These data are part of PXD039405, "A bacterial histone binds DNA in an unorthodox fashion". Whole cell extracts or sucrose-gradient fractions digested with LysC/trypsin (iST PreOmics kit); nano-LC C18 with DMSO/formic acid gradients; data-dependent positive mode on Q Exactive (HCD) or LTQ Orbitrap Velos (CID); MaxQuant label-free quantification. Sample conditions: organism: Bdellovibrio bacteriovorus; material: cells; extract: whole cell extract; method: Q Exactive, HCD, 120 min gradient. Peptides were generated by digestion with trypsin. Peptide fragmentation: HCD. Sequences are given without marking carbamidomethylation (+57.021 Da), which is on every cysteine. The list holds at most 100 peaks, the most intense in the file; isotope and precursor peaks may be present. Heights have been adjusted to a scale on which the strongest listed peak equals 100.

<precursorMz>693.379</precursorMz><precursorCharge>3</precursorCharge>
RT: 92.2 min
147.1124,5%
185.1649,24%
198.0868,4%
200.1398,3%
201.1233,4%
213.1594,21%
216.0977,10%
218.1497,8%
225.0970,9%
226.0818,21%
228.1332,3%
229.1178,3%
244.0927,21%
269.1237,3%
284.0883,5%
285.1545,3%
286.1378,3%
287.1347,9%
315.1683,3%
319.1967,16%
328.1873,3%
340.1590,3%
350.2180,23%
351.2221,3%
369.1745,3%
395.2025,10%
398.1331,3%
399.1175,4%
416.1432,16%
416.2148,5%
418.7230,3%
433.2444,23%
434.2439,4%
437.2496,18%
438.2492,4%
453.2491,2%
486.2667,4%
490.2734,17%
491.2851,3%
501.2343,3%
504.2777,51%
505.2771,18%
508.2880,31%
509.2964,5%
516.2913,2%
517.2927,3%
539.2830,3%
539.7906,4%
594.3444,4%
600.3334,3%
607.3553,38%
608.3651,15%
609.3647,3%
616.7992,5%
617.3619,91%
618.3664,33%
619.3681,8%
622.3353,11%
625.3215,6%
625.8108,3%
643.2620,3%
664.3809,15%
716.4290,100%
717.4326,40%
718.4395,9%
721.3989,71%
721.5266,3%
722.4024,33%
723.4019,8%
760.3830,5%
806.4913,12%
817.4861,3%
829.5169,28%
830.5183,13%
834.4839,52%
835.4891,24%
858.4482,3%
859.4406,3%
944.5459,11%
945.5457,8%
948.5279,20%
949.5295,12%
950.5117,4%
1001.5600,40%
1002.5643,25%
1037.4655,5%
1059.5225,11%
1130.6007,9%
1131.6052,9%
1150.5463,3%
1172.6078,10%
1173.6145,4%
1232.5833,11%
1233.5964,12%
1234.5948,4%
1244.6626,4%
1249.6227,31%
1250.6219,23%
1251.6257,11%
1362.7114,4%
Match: VIHSAVGGINEGDIVLANTAK [0.99]
Modifications: none | Molecular formula: C90H152N26O30 | Calculated monoisotopic mass: 2077.1168 Da | Explained intensity: 90% | Bonds covered: 19 of 20 | Protein match: Translation initiation factor IF-2 (infB, Q6MMS6) | Species: Bdellovibrio bacteriovorus | Order not shown by the fragments: V1-I2
Fragment matches: {"147.1124": "y1 +K", "218.1497": "y2 +A", "319.1967": "y3 +T", "433.2444": "y4 +N", "504.2777": "y5 +A", "617.3619": "y6 +L", "716.4290": "y7 +V", "829.5169": "y8 +I", "944.5459": "y9 +D", "1001.5600": "y10 +G", "1130.6007": "y11 +E", "1244.6626": "y12 +N", "213.1594": "b2 +VI", "350.2180": "b3 +H", "437.2496": "b4 +S", "508.2880": "b5 +A", "607.3553": "b6 +V", "664.3809": "b7 +G", "721.3989": "b8 +G", "834.4839": "b9 +I", "948.5279": "b10 +N", "539.2830": "b11 2+ +E", "1249.6227": "b13 +GD", "625.3215": "b13 2+", "1362.7114": "b14 +I", "200.1398": "y2-H2O", "201.1233": "y2-NH3", "416.2148": "y4-NH3", "486.2667": "y5-H2O", "600.3334": "y6-NH3", "490.2734": "b5-H2O", "1232.5833": "b13-NH3", "616.7992": "b13-NH3 2+", "185.1649": "a2", "806.4913": "a9", "198.0868": "internal-NT-H2O", "216.0977": "internal-NT", "225.0970": "internal-HS", "226.0818": "internal-NE-H2O", "228.1332": "internal-IN", "229.1178": "internal-DI", "244.0927": "internal-NE", "269.1237": "internal-ANT-H2O", "285.1545": "internal-GIN", "286.1378": "internal-GDI", "287.1347": "internal-ANT", "315.1683": "internal-SAVG", "328.1873": "internal-DIV", "395.2025": "internal-HSAV", "416.1432": "internal-NEGD", "351.2221": "b3 13C", "434.2439": "y4 13C", "438.2492": "b4 13C", "505.2771": "y5 13C", "618.3664": "y6 13C", "619.3681": "y6 13C2", "717.4326": "y7 13C", "718.4395": "y7 13C2", "722.4024": "b8 13C", "723.4019": "b8 13C2", "830.5183": "y8 13C", "835.4891": "b9 13C", "945.5457": "y9 13C", "949.5295": "b10 13C", "1002.5643": "y10 13C", "1131.6052": "y11 13C", "1233.5964": "b13-NH3 13C", "1234.5948": "b13-NH3 13C2", "1250.6219": "b13 13C", "1251.6257": "b13 13C2"}